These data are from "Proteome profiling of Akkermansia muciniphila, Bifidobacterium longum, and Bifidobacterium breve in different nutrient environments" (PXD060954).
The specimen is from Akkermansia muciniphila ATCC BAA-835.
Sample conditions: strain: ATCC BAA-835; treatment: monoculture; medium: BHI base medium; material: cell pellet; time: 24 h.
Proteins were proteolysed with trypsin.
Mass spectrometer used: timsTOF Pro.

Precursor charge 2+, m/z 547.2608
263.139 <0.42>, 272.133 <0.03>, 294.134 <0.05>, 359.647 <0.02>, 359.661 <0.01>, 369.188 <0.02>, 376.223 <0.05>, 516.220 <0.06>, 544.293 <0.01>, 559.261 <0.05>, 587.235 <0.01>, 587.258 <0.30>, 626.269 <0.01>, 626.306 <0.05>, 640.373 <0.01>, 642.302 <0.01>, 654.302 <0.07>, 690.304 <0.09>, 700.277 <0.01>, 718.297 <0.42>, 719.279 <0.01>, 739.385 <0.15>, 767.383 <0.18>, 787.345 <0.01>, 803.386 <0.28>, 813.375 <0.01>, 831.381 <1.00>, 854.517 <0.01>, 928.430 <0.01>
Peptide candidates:
1) RDPM[Oxidation]AMLPF (98%)
Chemical formula: C48H76N12O13S2
Calculated monoisotopic mass: 1092.5096 Da
Intensity explained: 91%
Bonds covered: 7 of 8
Protein: Phosphoenolpyruvate carboxykinase [GTP] (pckG, B2URF0)
Position in protein: 465-473
Taxon: Akkermansia muciniphila
Precursor neutral mass: 1092.507 Da
Specificity: one end was not made by the enzyme
Stretches of unproven order: R1-D2
Interpreted peaks: 263.14 -> y2; 376.22 -> y3; 272.13 -> b2; 369.19 -> b3; 516.22 -> b4; 587.26 -> b5; 294.13 -> b5^2; 718.30 -> b6; 359.66 -> b6^2; 831.38 -> b7; 928.43 -> b8; 654.30 -> b6-CH4SO; 700.28 -> b6-H2O; 767.38 -> b7-CH4SO; 813.38 -> b7-H2O; 559.26 -> a5; 690.30 -> a6; 803.39 -> a7